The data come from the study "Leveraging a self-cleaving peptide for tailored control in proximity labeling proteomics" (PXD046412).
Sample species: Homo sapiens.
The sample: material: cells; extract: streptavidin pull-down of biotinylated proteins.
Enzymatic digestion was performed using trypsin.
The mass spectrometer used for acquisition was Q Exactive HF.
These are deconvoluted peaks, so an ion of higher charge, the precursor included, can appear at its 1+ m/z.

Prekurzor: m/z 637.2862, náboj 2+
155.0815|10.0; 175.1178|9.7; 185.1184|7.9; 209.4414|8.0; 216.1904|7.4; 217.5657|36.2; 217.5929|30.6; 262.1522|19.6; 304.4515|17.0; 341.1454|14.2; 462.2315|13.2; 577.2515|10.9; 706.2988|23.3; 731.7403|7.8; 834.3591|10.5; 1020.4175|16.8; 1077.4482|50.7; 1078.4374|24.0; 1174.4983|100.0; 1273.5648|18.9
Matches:
#1 VPGGEQEDAESR (99%)
PTMs: none
Theoretical neutral mass: 1272.5582 Da
Precursor error: -0.3 ppm
Bonds covered: 9 of 11
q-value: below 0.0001
Taxon: Homo sapiens
Observed mass: 1272.558 Da
Stretches of unproven order: G4-E5, A9-E10
Identified fragments:
  175.12 y1
  262.15 y2
  462.23 y4
  577.25 y5
  706.30 y6
  834.36 y7
  1020.42 y9
  1077.45 y10
  1174.50 y11
  1273.56 precursor
  155.08 int(PG)
  341.15 int(PGGE)